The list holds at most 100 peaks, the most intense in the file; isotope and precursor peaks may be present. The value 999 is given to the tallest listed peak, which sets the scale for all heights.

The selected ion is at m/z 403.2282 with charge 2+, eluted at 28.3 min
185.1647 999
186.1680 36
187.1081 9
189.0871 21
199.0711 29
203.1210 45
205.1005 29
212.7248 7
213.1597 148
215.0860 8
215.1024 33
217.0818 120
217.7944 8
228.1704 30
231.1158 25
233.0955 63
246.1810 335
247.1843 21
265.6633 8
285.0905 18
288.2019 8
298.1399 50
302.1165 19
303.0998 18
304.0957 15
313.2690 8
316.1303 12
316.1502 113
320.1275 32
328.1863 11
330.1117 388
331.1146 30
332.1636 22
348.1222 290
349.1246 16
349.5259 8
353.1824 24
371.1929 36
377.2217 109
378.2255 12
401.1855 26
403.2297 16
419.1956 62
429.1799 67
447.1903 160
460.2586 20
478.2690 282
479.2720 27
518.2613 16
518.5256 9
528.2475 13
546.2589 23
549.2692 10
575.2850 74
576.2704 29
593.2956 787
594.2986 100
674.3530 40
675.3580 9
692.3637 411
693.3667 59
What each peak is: 246.18 -> y2 +VK, 377.22 -> y3 +M, 478.27 -> y4 +T, 593.30 -> y5 +D, 692.36 -> y6 +V, 213.16 -> b2 +LV, 328.19 -> b3 +D, 228.17 -> y2-H2O, 460.26 -> y4-H2O, 575.29 -> y5-H2O, 576.27 -> y5-NH3, 674.35 -> y6-H2O, 185.16 -> a2, 403.23 -> precursor++, 187.11 -> internal-VD-CO, 189.09 -> internal-DT-CO, 199.07 -> internal-DT-H2O, 203.12 -> internal-MV-CO, 205.10 -> internal-TM-CO, 215.09 -> internal-TM-H2O, 215.10 -> internal-VD, 217.08 -> internal-DT, 231.12 -> internal-MV, 233.10 -> internal-TM, 298.14 -> internal-VDT-H2O, 316.15 -> internal-VDT, 330.11 -> internal-DTM-H2O, 332.16 -> internal-TMV, 348.12 -> internal-DTM, 447.19 -> internal-VDTM, 186.17 -> a2 iso1, 247.18 -> y2 iso1, 331.11 -> internal-DTM-H2O iso1, 349.12 -> internal-DTM iso1, 378.23 -> y3 iso1, 479.27 -> y4 iso1, 594.30 -> y5 iso1, 675.36 -> y6-H2O iso1, 693.37 -> y6 iso1
Candidates, best first:
#1 LVDTMVK (99%)
Mods: none | Monoisotopic mass: 804.4415 Da | Error: +0.4 ppm | Bonds covered: 5 of 6 | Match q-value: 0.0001 | Taxon: Chaetomium thermophilum

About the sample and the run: The sample analysed here came from Thermochaetoides thermophila. enzyme=trypsin. The fragmentation method was HCD, and the measurements were made on Orbitrap Fusion Lumos.